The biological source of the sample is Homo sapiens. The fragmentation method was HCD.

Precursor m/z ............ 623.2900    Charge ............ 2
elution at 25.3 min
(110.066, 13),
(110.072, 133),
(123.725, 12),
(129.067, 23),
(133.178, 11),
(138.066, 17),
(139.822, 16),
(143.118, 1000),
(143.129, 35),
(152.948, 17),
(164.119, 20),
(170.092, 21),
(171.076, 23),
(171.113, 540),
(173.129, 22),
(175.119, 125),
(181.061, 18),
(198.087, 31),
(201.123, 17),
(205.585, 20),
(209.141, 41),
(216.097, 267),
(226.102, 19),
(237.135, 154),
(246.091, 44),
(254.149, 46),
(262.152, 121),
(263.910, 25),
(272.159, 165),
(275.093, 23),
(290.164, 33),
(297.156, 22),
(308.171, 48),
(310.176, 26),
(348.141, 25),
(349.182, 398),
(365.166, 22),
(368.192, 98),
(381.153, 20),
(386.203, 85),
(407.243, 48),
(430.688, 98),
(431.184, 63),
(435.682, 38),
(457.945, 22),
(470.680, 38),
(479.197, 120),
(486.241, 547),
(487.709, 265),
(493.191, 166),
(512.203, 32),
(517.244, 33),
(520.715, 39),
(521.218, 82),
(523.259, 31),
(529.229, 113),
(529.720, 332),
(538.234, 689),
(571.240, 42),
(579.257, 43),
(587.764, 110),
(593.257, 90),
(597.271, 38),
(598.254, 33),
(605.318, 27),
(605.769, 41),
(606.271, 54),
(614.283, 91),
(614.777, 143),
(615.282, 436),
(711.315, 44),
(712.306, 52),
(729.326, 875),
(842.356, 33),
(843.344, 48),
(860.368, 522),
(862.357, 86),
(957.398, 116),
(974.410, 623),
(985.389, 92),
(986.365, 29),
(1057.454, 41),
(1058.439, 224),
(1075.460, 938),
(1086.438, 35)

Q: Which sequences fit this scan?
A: AVTNMNEHSSR (confidence 90%)

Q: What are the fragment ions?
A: 110.072: imm H | 143.118: a2 | 171.113: b2 | 173.129: VT-CO internal | 175.119: y1 | 198.087: TN-H2O internal | 201.123: VT internal | 216.097: TN internal | 246.091: NM internal | 254.149: b3-H2O | 262.152: y2 | 272.159: b3 | 349.182: y3 | 365.166: y6^2 | 368.192: b4-H2O | 381.153: NEH internal | 386.203: b4 | 430.688: y7^2 | 479.197: y8-NH3^2 | 486.241: y4 | 487.709: y8^2 | 517.244: b5 | 529.229: y9-H2O^2 | 529.720: y9-NH3^2 | 538.234: y9^2 | 579.257: y10-NH3^2 | 587.764: y10^2 | 597.271: y5-H2O | 598.254: y5-NH3 | 614.283: parent-H2O^2 | 614.777: parent-NH3^2 | 615.282: y5 | 711.315: y6-H2O | 712.306: y6-NH3 | 729.326: y6 | 842.356: y7-H2O | 843.344: y7-NH3 | 860.368: y7 | 974.410: y8 | 1057.454: y9-H2O | 1058.439: y9-NH3 | 1075.460: y9

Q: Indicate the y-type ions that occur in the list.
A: y1, y2, y3, y4, y5, y6, y7, y8, y9 and y10.

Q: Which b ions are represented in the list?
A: b2, b3, b4 and b5.

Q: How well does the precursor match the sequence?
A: theoretical_mz=623.2857; error=+6.9 ppm.